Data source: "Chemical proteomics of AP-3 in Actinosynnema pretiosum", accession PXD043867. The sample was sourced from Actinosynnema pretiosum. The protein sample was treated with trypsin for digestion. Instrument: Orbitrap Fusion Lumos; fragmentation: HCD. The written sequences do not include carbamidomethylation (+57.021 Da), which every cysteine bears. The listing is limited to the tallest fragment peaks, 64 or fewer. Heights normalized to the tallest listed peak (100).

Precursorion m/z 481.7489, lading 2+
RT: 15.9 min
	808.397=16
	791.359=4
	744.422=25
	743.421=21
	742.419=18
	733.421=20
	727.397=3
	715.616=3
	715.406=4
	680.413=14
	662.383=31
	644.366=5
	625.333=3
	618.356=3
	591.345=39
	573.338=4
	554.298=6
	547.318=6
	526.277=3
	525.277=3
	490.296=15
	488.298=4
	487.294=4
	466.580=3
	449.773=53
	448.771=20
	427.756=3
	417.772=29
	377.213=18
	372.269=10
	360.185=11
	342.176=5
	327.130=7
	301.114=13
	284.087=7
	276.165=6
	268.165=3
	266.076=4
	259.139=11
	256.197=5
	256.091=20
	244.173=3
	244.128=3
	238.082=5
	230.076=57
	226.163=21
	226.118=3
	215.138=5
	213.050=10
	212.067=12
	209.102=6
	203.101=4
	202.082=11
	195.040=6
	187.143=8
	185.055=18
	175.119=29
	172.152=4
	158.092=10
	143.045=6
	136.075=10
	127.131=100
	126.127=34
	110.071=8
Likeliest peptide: DNAATITTR
Probability correct: 0.99
Formula: C38H67N13O16 | Theoretical neutral mass: 961.4829 Da | Precursor mass error: +0.4 ppm | Cleavages seen: 7 of 8 | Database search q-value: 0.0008 | Source protein: STAS domain-containing protein (KCV87_01595, A0AA45L8S1) | Residues: 19-27 | Species: Actinosynnema pretiosum | Measured neutral mass: 961.483 Da
Peak assignments: 175.119 -> y1, 276.165 -> y2, 377.213 -> y3, 490.296 -> y4, 591.345 -> y5, 662.383 -> y6, 733.421 -> y7, 230.076 -> b2, 301.114 -> b3, 158.092 -> y1-17, 259.139 -> y2-17, 360.185 -> y3-17, 573.338 -> y5-18, 644.366 -> y6-18, 715.406 -> y7-18, 212.067 -> b2-18, 213.050 -> b2-17, 284.087 -> b3-17, 202.082 -> a2, 226.118 -> int. AAT-18, 244.128 -> int. AAT